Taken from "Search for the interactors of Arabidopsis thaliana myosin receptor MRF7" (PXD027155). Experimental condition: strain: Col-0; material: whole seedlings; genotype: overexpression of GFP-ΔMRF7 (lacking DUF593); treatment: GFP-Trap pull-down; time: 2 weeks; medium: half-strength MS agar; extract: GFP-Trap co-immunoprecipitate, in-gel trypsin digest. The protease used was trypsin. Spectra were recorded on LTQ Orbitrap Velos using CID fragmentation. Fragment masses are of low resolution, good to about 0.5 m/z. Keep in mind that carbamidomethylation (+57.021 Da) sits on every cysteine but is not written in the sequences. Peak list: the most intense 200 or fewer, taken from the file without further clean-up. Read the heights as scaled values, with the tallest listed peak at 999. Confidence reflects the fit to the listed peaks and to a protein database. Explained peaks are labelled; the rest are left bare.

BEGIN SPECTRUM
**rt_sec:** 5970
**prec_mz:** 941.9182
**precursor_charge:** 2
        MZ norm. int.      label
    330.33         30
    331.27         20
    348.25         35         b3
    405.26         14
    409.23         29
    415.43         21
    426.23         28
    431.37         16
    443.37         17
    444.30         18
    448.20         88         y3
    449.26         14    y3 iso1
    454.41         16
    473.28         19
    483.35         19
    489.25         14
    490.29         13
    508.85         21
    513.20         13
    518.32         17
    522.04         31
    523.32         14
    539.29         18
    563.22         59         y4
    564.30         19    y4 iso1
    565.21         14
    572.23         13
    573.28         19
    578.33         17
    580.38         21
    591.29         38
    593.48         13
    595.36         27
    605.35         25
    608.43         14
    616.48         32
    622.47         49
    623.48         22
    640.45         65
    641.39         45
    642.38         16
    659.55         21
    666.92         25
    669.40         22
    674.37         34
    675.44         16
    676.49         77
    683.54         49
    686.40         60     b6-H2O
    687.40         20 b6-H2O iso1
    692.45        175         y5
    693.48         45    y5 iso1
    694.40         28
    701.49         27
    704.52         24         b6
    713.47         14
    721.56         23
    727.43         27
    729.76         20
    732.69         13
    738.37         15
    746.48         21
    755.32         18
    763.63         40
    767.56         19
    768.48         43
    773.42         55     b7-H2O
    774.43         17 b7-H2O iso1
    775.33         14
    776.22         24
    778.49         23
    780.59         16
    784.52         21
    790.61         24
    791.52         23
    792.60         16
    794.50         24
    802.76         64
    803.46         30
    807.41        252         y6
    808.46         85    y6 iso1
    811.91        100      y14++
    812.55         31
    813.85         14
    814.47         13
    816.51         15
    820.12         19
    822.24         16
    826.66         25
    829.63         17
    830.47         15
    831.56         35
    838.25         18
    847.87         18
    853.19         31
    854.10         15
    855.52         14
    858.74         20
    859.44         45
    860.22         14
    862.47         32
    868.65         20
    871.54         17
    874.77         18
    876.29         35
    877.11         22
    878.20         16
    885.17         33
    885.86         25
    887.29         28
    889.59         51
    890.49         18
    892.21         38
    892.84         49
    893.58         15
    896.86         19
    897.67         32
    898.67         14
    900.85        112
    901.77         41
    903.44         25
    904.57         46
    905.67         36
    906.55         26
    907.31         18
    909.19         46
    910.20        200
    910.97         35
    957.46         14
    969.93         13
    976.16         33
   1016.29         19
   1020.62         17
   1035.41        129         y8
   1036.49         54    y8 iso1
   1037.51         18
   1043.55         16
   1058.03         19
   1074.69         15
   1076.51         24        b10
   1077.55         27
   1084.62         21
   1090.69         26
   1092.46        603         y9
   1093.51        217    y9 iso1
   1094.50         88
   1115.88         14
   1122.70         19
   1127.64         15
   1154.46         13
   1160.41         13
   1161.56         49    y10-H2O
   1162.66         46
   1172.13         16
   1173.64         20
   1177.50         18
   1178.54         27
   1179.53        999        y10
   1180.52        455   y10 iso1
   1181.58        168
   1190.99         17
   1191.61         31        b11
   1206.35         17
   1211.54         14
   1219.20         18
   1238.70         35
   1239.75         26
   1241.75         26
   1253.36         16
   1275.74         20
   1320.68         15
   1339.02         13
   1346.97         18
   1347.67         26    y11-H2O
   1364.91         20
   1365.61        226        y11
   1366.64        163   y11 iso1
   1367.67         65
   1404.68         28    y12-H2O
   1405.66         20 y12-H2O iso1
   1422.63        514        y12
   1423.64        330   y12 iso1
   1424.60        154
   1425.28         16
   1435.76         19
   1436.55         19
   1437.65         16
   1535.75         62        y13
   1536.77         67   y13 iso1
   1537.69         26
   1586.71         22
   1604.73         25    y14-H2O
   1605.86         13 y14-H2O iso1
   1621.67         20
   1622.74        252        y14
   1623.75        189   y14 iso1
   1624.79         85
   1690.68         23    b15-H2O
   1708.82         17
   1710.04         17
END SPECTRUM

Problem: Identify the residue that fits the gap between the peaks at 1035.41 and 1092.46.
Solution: Here the gap is 57.05, a match for glycine (G) with its residue mass of 57.02.

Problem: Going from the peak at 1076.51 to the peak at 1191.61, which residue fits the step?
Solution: The residue matching the gap of 115.10 is aspartate (D), residue mass 115.03.

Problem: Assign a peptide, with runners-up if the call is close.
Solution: LM(ox)SLGWSGLDDEDCIR (almost certain)

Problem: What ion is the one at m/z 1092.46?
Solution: The peak at m/z 1092.46 belongs to y9, i.e. the last 9 residues (GLDDEDCIR), charge 1+.

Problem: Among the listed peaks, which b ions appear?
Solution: b3, b6, b10 and b11.

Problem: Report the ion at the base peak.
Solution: m/z 1179.53 is labelled y10, which refers to the last 10 residues (SGLDDEDCIR), charge 1+.

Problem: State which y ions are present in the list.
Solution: y3, y4, y5, y6, y8, y9, y10, y11, y12, y13 and y14.